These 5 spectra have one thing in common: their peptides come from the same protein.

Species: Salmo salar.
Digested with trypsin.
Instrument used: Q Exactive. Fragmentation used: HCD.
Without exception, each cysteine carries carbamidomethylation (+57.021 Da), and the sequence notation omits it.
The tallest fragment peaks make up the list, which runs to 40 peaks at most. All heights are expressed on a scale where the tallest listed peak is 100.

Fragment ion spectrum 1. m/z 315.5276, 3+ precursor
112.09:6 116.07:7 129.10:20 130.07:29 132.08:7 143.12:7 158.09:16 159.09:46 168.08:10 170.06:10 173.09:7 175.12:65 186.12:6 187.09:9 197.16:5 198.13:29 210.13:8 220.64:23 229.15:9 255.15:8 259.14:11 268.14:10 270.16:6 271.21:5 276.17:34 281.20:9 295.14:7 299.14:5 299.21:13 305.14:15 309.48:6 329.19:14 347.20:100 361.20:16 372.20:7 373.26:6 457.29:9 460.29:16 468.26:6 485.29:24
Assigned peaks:
ion	m/z
y1	175.12
y2	276.17
y3	347.20
y4	460.29
b2	186.12
b3	299.21
b4	485.29
y1-NH3	158.09
y2-NH3	259.14
y3-H2O	329.19
b3-H2O	281.20
b4-NH3	468.26
a3	271.21
a4	457.29
AT internal	173.09
imm(R-NH3)	112.09
imm(W)	159.09
Candidate sequences:
1. KGIWLATR	very high

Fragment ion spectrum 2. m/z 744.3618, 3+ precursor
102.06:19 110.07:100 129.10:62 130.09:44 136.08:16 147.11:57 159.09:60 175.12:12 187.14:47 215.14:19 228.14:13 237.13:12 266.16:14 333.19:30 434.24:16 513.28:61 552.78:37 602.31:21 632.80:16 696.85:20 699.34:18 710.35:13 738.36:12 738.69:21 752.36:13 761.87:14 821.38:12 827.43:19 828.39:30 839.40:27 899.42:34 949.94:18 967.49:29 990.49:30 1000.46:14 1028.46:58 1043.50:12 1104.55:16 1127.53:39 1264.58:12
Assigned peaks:
ion	m/z
y1	147.11
y2	333.19
y3	434.24
y5	710.35
y6	839.40
y7	967.49
y8	1104.55
y8 2+	552.78
y9 2+	602.31
b4	513.28
b6	699.34
b7	828.39
b8	899.42
b9	1028.46
b10	1127.53
b11	1264.58
b11 2+	632.80
b12 2+	696.85
b16 2+	949.94
y1-H2O	129.10
y1-NH3	130.09
y6-H2O	821.38
b13-H2O 2+	752.36
a9	1000.46
prec-H2O 3+	738.36
prec-NH3 3+	738.69
VH internal	237.13
HK internal	266.16
imm(E)	102.06
imm(H)	110.07
imm(W)	159.09
Candidate sequences:
1. RLQDGEEAEVHKEFETWK	very high

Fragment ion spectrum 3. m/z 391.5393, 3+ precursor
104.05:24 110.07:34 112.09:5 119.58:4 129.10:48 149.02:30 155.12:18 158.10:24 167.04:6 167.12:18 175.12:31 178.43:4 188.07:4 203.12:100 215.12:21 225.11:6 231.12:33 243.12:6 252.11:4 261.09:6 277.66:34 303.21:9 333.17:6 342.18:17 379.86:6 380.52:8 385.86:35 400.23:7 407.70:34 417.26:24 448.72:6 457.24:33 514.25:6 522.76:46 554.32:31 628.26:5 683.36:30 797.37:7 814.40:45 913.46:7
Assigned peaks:
ion	m/z
y1	175.12
y2	303.21
y3	417.26
y4	554.32
y4 2+	277.66
y5	683.36
y5 2+	342.18
y6	814.40
y6 2+	407.70
y7	913.46
y7 2+	457.24
y8 2+	522.76
y3-NH3	400.23
y6-NH3	797.37
y7-NH3 2+	448.72
y8-NH3 2+	514.25
b2-NH3	243.12
prec-NH3 3+	385.86
MV-CO internal	203.12
MV internal	231.12
HN internal	252.11
ME internal	261.09
imm(M)	104.05
imm(H)	110.07
imm(R-NH3)	112.09
Candidate sequences:
1. KMVMEHNKR	very high

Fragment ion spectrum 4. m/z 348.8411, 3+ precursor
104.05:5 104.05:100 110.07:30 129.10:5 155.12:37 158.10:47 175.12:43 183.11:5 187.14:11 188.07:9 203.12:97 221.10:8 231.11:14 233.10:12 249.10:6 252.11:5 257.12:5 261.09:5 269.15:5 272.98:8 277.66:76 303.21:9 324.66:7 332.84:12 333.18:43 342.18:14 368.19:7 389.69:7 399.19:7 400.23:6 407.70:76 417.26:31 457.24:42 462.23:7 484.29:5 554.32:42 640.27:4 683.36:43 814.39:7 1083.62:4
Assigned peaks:
ion	m/z
y1	175.12
y2	303.21
y3	417.26
y4	554.32
y4 2+	277.66
y5	683.36
y5 2+	342.18
y6 2+	407.70
y7 2+	457.24
b2	231.11
y3-NH3	400.23
y4-NH3 2+	269.15
y5-H2O 2+	333.18
y6-NH3 2+	399.19
a2	203.12
ME-CO internal	233.10
HN internal	252.11
ME internal	261.09
imm(M)	104.05
imm(H)	110.07
Candidate sequences:
1. MVMEHNKR	very high

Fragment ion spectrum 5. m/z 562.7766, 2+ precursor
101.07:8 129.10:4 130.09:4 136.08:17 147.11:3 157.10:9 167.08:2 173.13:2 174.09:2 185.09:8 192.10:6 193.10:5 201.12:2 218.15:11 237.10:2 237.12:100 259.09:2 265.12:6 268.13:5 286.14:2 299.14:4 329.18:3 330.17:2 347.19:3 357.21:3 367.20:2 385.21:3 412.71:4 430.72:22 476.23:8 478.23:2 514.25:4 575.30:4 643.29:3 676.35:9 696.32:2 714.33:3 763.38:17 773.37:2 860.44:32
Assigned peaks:
ion	m/z
y1	147.11
y2	218.15
y3	347.19
y4	476.23
y5	575.30
y6	676.35
y7	763.38
y8	860.44
y8 2+	430.72
b2	265.12
y1-H2O	129.10
y1-NH3	130.09
y2-NH3	201.12
y3-H2O	329.18
y3-NH3	330.17
a2	237.12
PS-CO internal	157.10
PS-H2O internal	167.08
PS internal	185.09
EE internal	259.09
PST-H2O internal	268.13
PST internal	286.14
PSTV internal	385.21
PSTVE internal	514.25
PSTVEE internal	643.29
imm(Y)	136.08
Candidate sequences:
1. TYPSTVEEAK	very high

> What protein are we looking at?
Cystein proteinase inhibitor protein salarin (salarin, Q70SU8).

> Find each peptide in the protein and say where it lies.
KGIWLATR (218-225), RLQDGEEAEVHKEFETWK (261-278), TYPSTVEEAK (284-293), KMVMEHNKR (303-311), MVMEHNKR (304-311).

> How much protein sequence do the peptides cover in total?
Of the 342 residues in the protein, the peptides cover 45, or 13%.